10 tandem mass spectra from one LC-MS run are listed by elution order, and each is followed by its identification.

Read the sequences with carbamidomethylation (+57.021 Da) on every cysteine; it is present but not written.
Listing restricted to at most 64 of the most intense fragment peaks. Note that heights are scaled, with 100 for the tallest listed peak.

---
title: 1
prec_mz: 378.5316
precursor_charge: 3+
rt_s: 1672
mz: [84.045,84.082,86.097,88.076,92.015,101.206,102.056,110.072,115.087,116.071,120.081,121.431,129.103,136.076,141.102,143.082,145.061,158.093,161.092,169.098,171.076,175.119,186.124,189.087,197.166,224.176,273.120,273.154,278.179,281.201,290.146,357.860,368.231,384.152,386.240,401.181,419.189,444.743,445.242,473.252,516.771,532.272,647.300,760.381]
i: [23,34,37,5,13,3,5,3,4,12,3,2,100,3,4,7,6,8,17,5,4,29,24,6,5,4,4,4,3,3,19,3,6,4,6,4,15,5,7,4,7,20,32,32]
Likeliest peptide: TSGKLDIEDR, very strong
Formula: C46H80N14O19 | Explained intensity: 63% | Bond coverage: 9 of 9 | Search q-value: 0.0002
Identified fragments:
mz,ion
175.119,y1
290.146,y2
419.189,y3
532.272,y4
647.300,y5
760.381,y6
444.743,y7++
473.252,y8++
516.771,y9++
189.087,b2
158.093,y1-NH3
273.120,y2-NH3
401.181,y3-H2O
171.076,b2-H2O
161.092,a2
145.061,internal-SG
186.124,internal-GK
273.154,internal-SGK
386.240,internal-SGKL
84.045,immonium E-H2O
84.082,immonium K-NH3
86.097,immonium L/I
102.056,immonium E

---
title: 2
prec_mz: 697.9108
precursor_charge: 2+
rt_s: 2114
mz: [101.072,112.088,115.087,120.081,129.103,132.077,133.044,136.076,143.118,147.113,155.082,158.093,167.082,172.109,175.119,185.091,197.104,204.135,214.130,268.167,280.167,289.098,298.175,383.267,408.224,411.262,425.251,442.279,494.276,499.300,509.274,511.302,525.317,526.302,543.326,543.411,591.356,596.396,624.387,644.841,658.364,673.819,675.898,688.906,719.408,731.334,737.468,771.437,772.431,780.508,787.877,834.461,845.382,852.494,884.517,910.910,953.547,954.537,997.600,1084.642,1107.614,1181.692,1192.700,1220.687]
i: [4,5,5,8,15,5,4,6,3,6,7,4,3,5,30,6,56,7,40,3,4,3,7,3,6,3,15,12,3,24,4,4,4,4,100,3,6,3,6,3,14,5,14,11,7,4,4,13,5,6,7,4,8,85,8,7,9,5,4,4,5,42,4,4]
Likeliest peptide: GRPSLILDTPGLR, very strong
Formula: C61H107N19O18 | Explained intensity: 77% | Bond coverage: 10 of 12 | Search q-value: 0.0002
Identified fragments:
mz,ion
175.119,y1
442.279,y4
543.326,y5
658.364,y6
771.437,y7
884.517,y8
997.600,y9
499.300,y9++
1084.642,y10
1181.692,y11
591.356,y11++
214.130,b2
511.302,b5
624.387,b6
737.468,b7
852.494,b8
953.547,b9
1107.614,b11
1220.687,b12
158.093,y1-NH3
425.251,y4-NH3
525.317,y5-H2O
526.302,y5-NH3
197.104,b2-NH3
494.276,b5-NH3
1192.700,a12
688.906,precursor-H2O++
155.082,internal-PG
167.082,internal-PS-H2O
185.091,internal-PS
268.167,internal-PGL
280.167,internal-PSL-H2O
298.175,internal-PSL
411.262,internal-PSLI
112.088,immonium R-NH3

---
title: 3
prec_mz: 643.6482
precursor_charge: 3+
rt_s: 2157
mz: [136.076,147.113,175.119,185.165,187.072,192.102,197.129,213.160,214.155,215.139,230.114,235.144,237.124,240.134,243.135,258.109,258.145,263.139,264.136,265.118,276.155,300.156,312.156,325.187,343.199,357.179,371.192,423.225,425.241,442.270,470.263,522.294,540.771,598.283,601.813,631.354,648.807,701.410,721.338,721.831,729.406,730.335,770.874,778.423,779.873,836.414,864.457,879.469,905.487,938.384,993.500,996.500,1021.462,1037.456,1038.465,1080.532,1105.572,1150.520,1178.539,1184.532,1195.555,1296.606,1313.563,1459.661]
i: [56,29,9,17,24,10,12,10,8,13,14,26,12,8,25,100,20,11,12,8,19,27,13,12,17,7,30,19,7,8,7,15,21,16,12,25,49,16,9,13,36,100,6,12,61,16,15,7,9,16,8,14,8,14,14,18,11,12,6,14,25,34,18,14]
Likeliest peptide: AGELVYTDSEARDVFEK, very strong
Formula: C84H129N21O31 | Explained intensity: 73% | Bond coverage: 12 of 16 | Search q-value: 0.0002
Identified fragments:
mz,ion
147.113,y1
276.155,y2
423.225,y3
522.294,y4
864.457,y7
993.500,y8
1080.532,y9
540.771,y9++
1195.555,y10
598.283,y10++
1296.606,y11
648.807,y11++
1459.661,y12
730.335,y12++
779.873,y13++
836.414,y14++
258.109,b3
371.192,b4
470.263,b5
258.145,y2-H2O
1178.539,y10-NH3
721.338,y12-H2O++
721.831,y12-NH3++
770.874,y13-H2O++
230.114,a3
343.199,a4
185.165,internal-LV-CO
187.072,internal-GE
213.160,internal-LV
215.139,internal-EL-CO
235.144,internal-VY-CO
237.124,internal-YT-CO
243.135,internal-EL
263.139,internal-VY
265.118,internal-YT
300.156,internal-GEL
136.076,immonium Y

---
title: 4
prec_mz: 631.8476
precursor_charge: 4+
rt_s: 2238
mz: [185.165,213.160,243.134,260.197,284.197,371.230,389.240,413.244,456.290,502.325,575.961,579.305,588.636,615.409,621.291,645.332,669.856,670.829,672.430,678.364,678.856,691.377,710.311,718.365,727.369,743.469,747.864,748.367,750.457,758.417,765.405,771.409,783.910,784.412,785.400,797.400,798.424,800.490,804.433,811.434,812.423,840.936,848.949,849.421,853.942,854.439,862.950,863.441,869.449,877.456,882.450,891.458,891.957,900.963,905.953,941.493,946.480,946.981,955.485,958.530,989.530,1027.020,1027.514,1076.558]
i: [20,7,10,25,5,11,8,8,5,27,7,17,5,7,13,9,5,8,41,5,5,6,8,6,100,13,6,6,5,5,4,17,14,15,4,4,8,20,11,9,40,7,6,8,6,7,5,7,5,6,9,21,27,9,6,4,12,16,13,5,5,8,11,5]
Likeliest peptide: IVSRPEELREEDIGTGAGLLEIK, very strong
Formula: C109H186N30O38 | Explained intensity: 71% | Bond coverage: 15 of 22 | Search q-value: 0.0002
Identified fragments:
mz,ion
260.197,y2
389.240,y3
502.325,y4
615.409,y5
672.430,y6
743.469,y7
800.490,y8
771.409,y21+++
804.433,y22+++
213.160,b2
456.290,b4
811.434,b7
669.856,b11++
727.369,b12++
783.910,b13++
812.423,b14++
862.950,b15++
891.458,b16++
955.485,b18++
371.230,y3-H2O
718.365,b12-H2O++
853.942,b15-H2O++
854.439,b15-NH3++
882.450,b16-H2O++
946.480,b18-H2O++
946.981,b18-NH3++
185.165,a2
243.134,internal-EL
284.197,internal-GLL
413.244,internal-GLLE
784.412,b13++ isotope
891.957,b16++ isotope

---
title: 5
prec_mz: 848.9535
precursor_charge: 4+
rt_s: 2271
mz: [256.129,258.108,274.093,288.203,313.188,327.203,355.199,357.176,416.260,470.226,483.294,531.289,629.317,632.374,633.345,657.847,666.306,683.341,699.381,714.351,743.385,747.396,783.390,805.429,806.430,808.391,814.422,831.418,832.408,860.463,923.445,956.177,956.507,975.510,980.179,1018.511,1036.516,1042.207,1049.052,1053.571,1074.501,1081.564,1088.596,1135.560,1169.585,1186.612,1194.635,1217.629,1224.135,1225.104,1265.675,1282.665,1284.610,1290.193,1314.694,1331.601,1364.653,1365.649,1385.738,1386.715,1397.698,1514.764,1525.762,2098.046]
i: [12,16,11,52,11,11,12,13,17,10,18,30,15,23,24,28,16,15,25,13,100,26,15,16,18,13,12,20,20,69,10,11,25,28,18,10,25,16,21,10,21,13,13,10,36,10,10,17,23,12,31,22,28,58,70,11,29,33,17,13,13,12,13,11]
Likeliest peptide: VGLGEATSVPGTVKPEDKLEAPELDLDSELRK, strong
Formula: C147H246N38O53 | Explained intensity: 39% | Bond coverage: 12 of 31 | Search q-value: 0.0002
Identified fragments:
mz,ion
632.374,y5
747.396,y6
975.510,y8
1088.596,y9
1217.629,y10
1314.694,y11
657.847,y11++
1385.738,y12
1514.764,y13
1049.052,y18++
1290.193,y23++
860.463,y23+++
956.177,y26+++
327.203,b4
814.422,b9
805.429,y14-H2O++
256.129,internal-PGT
258.108,internal-GEA
355.199,internal-KPE
357.176,internal-GLGE
470.226,internal-KPED
483.294,internal-PGTVK
956.507,y26+++ isotope

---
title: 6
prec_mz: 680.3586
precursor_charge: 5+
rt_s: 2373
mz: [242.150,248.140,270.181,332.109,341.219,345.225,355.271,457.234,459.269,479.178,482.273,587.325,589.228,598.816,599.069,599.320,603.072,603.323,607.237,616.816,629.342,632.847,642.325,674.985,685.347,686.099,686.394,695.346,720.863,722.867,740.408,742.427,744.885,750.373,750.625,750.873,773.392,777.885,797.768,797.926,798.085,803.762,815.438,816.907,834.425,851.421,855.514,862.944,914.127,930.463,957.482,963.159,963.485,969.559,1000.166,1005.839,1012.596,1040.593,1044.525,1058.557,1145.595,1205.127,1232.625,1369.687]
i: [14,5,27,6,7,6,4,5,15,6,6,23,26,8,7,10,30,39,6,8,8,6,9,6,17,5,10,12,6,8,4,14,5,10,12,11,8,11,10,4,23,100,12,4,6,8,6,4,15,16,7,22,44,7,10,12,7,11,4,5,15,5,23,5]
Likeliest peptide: VAVIQFSEDPRVEFLLNAHSSKDEVQNAVR, very strong
Formula: C149H237N43O48 | Explained intensity: 58% | Bond coverage: 18 of 29 | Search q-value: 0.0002
Identified fragments:
mz,ion
345.225,y3
459.269,y4
587.325,y5
686.394,y6
815.438,y7
930.463,y8
1058.557,y9
1145.595,y10
1232.625,y11
616.816,y11++
1369.687,y12
685.347,y12++
457.234,y12+++
720.863,y13++
777.885,y14++
834.425,y15++
1205.127,y21++
803.762,y21+++
914.127,y24+++
963.159,y25+++
1005.839,y26+++
270.181,b3
242.150,internal-IQ
332.109,internal-SED
341.219,internal-VIQ
479.178,internal-FSED
482.273,internal-PRVE
629.342,internal-PRVEF
742.427,internal-PRVEFL
963.485,y25+++ isotope

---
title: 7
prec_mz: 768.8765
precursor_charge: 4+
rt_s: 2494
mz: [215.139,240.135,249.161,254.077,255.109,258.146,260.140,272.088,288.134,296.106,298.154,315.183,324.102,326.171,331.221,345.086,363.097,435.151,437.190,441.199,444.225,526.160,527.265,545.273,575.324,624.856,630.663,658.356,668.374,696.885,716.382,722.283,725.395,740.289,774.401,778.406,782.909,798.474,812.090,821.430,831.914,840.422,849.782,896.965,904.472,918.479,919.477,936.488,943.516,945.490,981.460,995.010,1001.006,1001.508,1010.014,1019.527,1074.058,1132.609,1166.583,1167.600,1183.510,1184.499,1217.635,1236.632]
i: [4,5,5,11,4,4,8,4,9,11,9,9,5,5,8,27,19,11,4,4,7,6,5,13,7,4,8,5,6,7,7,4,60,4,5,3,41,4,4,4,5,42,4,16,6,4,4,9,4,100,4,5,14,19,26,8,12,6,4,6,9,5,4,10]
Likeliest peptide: DSCYLTWKEPLDDGGSVITNYVVERR, very strong
Formula: C134H206N36O45S | Explained intensity: 84% | Bond coverage: 16 of 25 | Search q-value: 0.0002
Identified fragments:
mz,ion
331.221,y2
575.324,y9++
624.856,y10++
668.374,y11++
696.885,y12++
725.395,y13++
782.909,y14++
840.422,y15++
896.965,y16++
945.490,y17++
630.663,y17+++
1010.014,y18++
1074.058,y19++
716.382,y19+++
778.406,y20+++
1217.635,y21++
812.090,y21+++
849.782,y22+++
363.097,b3
526.160,b4
740.289,b6
1183.510,b9
918.479,y7-NH3
1019.527,y8-NH3
1132.609,y9-NH3
774.401,y14-NH3++
831.914,y15-NH3++
936.488,y17-H2O++
1001.006,y18-H2O++
1001.508,y18-NH3++
345.086,b3-H2O
722.283,b6-H2O
215.139,internal-LT
240.135,internal-KE-H2O
258.146,internal-KE
260.140,internal-TW-CO
288.134,internal-TW
296.106,internal-CY-CO
315.183,internal-WK
324.102,internal-CY
326.171,internal-PLD
441.199,internal-PLDD
444.225,internal-WKE
545.273,internal-TWKE
919.477,y7-NH3 isotope

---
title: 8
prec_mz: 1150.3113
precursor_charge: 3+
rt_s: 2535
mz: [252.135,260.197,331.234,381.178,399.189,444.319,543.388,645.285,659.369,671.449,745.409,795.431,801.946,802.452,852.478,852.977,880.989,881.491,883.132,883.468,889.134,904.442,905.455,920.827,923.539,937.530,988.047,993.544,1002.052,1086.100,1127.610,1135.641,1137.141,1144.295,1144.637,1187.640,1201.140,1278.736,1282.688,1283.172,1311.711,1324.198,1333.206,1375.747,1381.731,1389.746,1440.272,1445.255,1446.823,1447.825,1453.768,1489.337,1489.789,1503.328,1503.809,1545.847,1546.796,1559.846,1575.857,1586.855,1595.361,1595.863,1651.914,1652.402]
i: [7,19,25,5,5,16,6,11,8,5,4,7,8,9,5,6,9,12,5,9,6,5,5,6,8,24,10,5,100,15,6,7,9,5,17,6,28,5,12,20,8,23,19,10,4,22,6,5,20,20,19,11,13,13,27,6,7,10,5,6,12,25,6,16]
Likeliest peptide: EVVPRPRPGVTEATITGLEPATEYTIQVIALK, very strong
Formula: C155H258N40O48 | Explained intensity: 71% | Bond coverage: 17 of 31 | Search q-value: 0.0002
Identified fragments:
mz,ion
260.197,y2
331.234,y3
444.319,y4
543.388,y5
671.449,y6
1278.736,y11
1446.823,y13
1575.857,y14
659.369,b12++
745.409,b14++
801.946,b15++
852.478,b16++
880.989,b17++
937.530,b18++
1002.052,b19++
1086.100,b21++
1201.140,b23++
1282.688,b24++
1333.206,b25++
1389.746,b26++
1453.768,b27++
1559.846,b29++
1595.361,b30++
1651.914,b31++
993.544,b19-NH3++
1127.610,b22-H2O++
1324.198,b25-H2O++
1445.255,b27-NH3++
1586.855,b30-NH3++
1144.295,precursor-H2O+++
1144.637,precursor-NH3+++
399.189,internal-EPAT
802.452,b15++ isotope
852.977,b16++ isotope
881.491,b17++ isotope
1447.825,y13 isotope
1595.863,b30++ isotope
1652.402,b31++ isotope

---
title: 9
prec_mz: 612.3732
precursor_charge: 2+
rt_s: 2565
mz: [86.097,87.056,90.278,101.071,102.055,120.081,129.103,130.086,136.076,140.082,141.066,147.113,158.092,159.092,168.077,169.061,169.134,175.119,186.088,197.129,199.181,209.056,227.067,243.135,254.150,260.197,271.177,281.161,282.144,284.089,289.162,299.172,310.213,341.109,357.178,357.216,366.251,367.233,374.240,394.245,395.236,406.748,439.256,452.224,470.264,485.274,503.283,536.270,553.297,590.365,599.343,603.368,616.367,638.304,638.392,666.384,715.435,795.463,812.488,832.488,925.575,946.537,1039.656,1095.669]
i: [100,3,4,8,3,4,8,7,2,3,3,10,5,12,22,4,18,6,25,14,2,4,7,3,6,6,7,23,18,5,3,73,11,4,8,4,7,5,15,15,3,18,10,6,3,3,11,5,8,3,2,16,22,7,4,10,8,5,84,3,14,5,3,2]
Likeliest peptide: QGLLPVLENLK, very strong
Formula: C56H98N14O16 | Explained intensity: 86% | Bond coverage: 10 of 10 | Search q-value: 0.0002
Identified fragments:
mz,ion
147.113,y1
260.197,y2
374.240,y3
503.283,y4
616.367,y5
715.435,y6
812.488,y7
406.748,y7++
925.575,y8
1095.669,y10
186.088,b2
299.172,b3
129.103,y1-H2O
130.086,y1-NH3
357.216,y3-NH3
485.274,y4-H2O
599.343,y5-NH3
795.463,y7-NH3
168.077,b2-H2O
169.061,b2-NH3
281.161,b3-H2O
282.144,b3-NH3
394.245,b4-H2O
590.365,b6-H2O
832.488,b8-H2O
946.537,b9-H2O
101.071,a1
158.092,a2
271.177,a3
603.368,precursor-H2O++
169.134,internal-PV-CO
197.129,internal-PV
243.135,internal-LE
310.213,internal-LPV
357.178,internal-LEN
439.256,internal-PVLE
470.264,internal-LENL
553.297,internal-PVLEN
666.384,internal-PVLENL
86.097,immonium L/I
87.056,immonium N
102.055,immonium E

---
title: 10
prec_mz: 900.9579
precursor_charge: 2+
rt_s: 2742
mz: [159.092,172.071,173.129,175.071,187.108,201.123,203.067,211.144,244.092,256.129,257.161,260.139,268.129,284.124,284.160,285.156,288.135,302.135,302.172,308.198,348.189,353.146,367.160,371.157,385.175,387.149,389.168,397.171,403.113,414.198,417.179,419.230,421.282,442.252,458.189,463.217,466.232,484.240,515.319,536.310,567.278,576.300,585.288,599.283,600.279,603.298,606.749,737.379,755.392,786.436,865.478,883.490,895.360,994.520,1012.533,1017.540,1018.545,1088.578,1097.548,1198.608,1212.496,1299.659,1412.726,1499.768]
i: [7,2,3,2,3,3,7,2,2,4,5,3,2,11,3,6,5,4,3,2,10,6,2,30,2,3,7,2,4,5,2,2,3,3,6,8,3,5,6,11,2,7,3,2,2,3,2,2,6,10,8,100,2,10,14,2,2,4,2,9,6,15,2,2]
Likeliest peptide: DSVSITWEPPLLDGGSK, very strong
Formula: C80H125N19O28 | Explained intensity: 77% | Bond coverage: 11 of 16 | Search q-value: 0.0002
Identified fragments:
mz,ion
348.189,y4
463.217,y5
576.300,y6
786.436,y8
883.490,y9
442.252,y9++
1012.533,y10
1198.608,y11
1299.659,y12
1499.768,y14
203.067,b2
302.135,b3
389.168,b4
603.298,b6
865.478,y9-H2O
994.520,y10-H2O
284.124,b3-H2O
371.157,b4-H2O
484.240,b5-H2O
585.288,b6-H2O
175.071,a2
173.129,internal-SI-CO
187.108,internal-SV
201.123,internal-SI
211.144,internal-PL
260.139,internal-TW-CO
284.160,internal-SIT-H2O
288.135,internal-TW
302.172,internal-SIT
308.198,internal-PPL
417.179,internal-TWE
421.282,internal-PPLL
536.310,internal-PPLLD
159.092,immonium W

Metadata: Sample from Sus scrofa domesticus. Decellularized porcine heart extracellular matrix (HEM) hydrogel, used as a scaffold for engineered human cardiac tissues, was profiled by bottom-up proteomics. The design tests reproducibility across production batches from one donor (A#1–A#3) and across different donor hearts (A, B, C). The sample: material: decellularized heart extracellular matrix hydrogel. Protease used: trypsin. How were the spectra acquired? On Q Exactive HF, using HCD.